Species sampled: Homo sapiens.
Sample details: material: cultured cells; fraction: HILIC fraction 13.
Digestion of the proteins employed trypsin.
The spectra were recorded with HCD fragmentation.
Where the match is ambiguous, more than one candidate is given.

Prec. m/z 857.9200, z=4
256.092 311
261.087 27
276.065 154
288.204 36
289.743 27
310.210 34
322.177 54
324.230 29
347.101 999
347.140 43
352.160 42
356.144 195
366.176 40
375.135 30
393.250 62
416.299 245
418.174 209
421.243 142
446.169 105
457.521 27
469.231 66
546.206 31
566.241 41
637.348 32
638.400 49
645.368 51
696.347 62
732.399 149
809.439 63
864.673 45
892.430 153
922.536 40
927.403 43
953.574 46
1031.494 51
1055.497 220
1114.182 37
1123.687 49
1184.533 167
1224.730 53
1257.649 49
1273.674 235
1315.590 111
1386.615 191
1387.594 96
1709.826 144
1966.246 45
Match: AC[+57.0215]DVPEELN[+0.9840]ILIHDVPLLAMEYC[+57.0215]SGGDLRK
Confidence: weak
Other candidates: AC[+57.0215]DVPEELNILIHDVPLLAMEYC[+57.0215]SGGDLRK picked at isotope +1, very weak
From protein: Inhibitor of nuclear factor kappa-B kinase subunit alpha (CHUK, O15111)
Peak labels, assuming the first: 276.065 = internal C[+57.0215]D, 310.210 = internal VPL, 324.230 = internal PLL, 347.101 = b(3), 352.160 = internal HDV, 356.144 = internal PEE, 366.176 = internal IHD, 375.135 = internal C[+57.0215]DV, 416.299 = y(3), 418.174 = a(4), 446.169 = b(4), 469.231 = internal PEEL, 645.368 = y(6), 732.399 = y(7), 892.430 = y(8), 1055.497 = y(9), 1184.533 = y(10), 1315.590 = y(11), 1386.615 = y(12), 1709.826 = y(15)